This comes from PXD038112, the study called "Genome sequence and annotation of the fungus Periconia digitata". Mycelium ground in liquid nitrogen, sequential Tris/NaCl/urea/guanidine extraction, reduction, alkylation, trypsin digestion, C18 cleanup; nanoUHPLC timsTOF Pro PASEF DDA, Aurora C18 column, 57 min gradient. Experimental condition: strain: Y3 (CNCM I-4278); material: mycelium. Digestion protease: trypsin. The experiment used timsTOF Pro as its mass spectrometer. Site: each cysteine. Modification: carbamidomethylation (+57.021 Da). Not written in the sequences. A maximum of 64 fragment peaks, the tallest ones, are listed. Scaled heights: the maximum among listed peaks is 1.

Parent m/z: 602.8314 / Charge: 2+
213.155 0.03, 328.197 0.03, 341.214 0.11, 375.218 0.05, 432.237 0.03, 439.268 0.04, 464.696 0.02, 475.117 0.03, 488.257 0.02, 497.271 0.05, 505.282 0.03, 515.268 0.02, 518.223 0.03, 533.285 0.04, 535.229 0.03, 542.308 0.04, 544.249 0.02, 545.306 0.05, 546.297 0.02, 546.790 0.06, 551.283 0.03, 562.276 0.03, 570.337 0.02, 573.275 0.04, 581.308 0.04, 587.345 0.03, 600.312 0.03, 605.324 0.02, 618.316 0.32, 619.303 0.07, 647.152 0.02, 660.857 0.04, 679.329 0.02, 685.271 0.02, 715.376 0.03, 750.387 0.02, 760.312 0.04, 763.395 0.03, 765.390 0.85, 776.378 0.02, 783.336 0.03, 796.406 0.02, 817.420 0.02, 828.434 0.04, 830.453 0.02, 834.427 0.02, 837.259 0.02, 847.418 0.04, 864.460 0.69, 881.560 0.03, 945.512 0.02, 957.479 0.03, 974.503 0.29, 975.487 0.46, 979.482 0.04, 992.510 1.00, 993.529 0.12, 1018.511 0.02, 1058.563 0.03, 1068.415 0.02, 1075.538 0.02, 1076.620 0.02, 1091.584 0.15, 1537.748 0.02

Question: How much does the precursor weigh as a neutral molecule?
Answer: 1203.648 Da. Working: subtract the proton mass 1.00728 from the m/z, then multiply by 2.

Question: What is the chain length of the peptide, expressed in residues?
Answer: The peptide has 10 residues.

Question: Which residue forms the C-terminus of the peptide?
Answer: That is lysine (K).

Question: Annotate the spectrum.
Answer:
ion	m/z
b2	213.155
b3	341.214
y3	375.218
y4	432.237
y8-17^2+	488.257
y9^2+	546.297
b5-17	570.337
b5	587.345
y5-18	600.312
y5	618.316
y6	765.390
b7	830.453
y7-17	847.418
y7	864.460
y8-18	974.503
y8-17	975.487
y8	992.510
b9	1058.563
y9	1091.584

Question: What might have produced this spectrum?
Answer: IVQVFWGLDK, 0.99